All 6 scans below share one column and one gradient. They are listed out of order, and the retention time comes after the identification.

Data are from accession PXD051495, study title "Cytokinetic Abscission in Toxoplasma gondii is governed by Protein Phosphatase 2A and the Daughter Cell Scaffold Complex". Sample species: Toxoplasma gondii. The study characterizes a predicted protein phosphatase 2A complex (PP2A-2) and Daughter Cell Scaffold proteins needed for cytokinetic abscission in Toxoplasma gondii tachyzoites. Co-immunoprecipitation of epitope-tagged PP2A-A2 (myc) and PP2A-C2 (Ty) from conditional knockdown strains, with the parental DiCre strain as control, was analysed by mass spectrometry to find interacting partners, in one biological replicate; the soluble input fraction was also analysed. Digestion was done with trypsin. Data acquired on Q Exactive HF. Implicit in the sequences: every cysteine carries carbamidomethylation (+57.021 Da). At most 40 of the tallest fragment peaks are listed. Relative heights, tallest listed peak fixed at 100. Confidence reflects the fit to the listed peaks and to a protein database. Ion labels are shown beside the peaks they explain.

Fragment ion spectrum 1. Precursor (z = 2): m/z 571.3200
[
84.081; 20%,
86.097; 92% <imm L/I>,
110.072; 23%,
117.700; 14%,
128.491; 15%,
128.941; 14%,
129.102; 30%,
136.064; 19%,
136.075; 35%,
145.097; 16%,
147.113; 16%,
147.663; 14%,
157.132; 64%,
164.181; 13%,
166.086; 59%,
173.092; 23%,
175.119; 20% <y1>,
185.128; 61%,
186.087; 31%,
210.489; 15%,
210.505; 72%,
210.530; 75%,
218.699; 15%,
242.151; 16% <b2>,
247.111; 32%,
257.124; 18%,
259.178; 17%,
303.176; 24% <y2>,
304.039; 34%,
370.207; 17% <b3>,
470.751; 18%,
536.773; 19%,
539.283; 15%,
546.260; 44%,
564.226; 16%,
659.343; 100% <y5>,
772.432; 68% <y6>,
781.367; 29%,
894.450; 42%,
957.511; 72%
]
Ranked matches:
  QLQLQIDQR (confidence 90%)
tR = 26.1 min

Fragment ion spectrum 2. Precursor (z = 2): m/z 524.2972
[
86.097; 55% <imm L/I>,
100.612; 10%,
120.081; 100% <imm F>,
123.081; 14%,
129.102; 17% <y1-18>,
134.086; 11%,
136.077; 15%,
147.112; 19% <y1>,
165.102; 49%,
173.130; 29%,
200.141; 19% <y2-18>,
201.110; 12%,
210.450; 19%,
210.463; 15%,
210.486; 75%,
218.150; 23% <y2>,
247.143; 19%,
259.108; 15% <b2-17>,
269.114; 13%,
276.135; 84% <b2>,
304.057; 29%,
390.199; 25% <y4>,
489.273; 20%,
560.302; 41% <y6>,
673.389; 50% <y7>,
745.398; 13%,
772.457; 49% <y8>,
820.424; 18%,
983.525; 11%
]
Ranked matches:
  FQVIAVGDAK (confidence 99%)
tR = 42.5 min

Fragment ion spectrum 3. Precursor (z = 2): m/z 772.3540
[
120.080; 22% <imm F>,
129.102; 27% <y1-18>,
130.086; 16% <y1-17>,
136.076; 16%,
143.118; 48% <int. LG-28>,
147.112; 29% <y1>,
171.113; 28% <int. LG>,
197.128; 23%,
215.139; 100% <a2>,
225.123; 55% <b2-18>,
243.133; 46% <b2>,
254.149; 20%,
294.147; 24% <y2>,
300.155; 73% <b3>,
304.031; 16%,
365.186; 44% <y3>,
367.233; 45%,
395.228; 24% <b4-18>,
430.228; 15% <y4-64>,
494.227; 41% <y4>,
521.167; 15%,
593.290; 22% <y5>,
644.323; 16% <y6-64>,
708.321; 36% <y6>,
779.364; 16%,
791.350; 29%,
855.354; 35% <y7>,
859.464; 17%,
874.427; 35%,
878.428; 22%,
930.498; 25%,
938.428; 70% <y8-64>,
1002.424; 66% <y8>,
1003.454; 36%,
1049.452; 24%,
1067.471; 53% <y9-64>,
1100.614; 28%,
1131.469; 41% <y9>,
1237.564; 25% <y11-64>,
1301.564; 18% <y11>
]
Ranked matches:
  ELGLEFM(ox)DVEAM(ox)K (confidence 99%)
tR = 60.6 min

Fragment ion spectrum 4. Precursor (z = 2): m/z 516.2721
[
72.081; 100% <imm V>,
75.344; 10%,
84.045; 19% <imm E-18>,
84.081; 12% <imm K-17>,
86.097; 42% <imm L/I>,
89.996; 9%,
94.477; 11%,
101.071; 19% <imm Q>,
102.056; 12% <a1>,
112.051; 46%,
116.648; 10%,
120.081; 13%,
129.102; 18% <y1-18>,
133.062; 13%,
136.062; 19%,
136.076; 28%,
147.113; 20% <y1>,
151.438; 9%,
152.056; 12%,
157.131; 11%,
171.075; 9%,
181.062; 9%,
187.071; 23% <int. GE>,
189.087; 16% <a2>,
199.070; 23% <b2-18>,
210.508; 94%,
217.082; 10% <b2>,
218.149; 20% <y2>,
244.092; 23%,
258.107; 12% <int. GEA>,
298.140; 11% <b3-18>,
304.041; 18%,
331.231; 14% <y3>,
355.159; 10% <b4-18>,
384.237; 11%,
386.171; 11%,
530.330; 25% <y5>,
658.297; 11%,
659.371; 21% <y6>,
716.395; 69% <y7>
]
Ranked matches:
  ESVGEAQLAK (confidence 99%)
tR = 17.0 min

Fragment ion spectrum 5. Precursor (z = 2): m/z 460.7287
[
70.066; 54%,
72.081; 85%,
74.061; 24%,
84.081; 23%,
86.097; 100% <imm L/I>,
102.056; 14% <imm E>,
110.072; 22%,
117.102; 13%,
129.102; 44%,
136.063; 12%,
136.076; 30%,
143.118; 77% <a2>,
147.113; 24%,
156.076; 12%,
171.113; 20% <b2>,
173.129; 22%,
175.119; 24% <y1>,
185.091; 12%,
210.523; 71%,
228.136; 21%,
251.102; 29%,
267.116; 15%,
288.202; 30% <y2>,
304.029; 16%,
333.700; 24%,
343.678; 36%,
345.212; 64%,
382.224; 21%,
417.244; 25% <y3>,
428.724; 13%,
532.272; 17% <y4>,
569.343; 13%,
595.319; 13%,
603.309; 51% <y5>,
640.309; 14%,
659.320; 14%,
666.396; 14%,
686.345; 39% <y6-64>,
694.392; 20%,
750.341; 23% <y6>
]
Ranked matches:
  GLM(ox)ADEIR (confidence 99%)
tR = 20.6 min

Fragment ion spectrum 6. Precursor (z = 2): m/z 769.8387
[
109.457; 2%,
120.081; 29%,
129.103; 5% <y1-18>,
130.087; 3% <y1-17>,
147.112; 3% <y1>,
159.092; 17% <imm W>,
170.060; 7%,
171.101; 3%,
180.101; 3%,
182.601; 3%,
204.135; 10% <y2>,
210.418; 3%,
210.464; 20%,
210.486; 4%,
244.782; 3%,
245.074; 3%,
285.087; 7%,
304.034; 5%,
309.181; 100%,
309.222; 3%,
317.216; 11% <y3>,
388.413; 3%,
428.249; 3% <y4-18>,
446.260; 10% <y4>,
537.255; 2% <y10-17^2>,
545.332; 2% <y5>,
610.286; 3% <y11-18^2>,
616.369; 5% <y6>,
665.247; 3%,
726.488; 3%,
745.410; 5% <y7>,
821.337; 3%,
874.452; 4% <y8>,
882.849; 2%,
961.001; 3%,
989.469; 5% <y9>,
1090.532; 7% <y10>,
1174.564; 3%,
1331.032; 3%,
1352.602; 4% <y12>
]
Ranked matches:
  WDM(ox)TDEEAVELGK (confidence 99%)
tR = 45.9 min